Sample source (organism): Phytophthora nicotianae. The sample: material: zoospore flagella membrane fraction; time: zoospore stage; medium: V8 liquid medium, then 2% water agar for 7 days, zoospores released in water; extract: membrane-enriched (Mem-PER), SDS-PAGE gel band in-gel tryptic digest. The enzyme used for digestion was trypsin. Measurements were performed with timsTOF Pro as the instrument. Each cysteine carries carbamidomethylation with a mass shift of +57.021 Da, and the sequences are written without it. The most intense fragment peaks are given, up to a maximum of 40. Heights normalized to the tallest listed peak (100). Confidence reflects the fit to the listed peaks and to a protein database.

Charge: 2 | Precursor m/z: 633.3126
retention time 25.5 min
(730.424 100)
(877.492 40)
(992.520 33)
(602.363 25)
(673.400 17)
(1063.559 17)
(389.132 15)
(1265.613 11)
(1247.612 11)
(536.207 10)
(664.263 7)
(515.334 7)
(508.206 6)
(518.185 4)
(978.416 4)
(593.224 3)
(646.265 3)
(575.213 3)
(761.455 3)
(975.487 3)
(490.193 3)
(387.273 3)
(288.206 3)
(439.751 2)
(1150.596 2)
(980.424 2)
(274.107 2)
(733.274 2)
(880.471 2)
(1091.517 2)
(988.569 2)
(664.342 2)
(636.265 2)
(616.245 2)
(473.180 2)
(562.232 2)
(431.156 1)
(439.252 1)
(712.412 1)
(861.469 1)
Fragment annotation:
- 274.107: b3+
- 288.206: y2+
- 387.273: y3+
- 389.132: b4+
- 439.252: y8++
- 508.206: a5+
- 515.334: y4+
- 518.185: b5-H2O+
- 536.207: b5+
- 575.213: b6-H2O+
- 593.224: b6+
- 602.363: y5+
- 636.265: a7+
- 664.263: b7+
- 673.400: y6+
- 712.412: y7-H2O+
- 730.424: y7+
- 733.274: b8-H2O+
- 877.492: y8+
- 975.487: y9-NH3+
- 978.416: b10+
- 992.520: y9+
- 1063.559: y10+
- 1091.517: b11+
- 1150.596: y11+
- 1265.613: p+
Best candidate: N(deam)SADFGASQVLR (prob. 99%)
Mods: deamidation on N1
Calculated mass: 1264.6048 Da
Cleavages seen: 11 of 11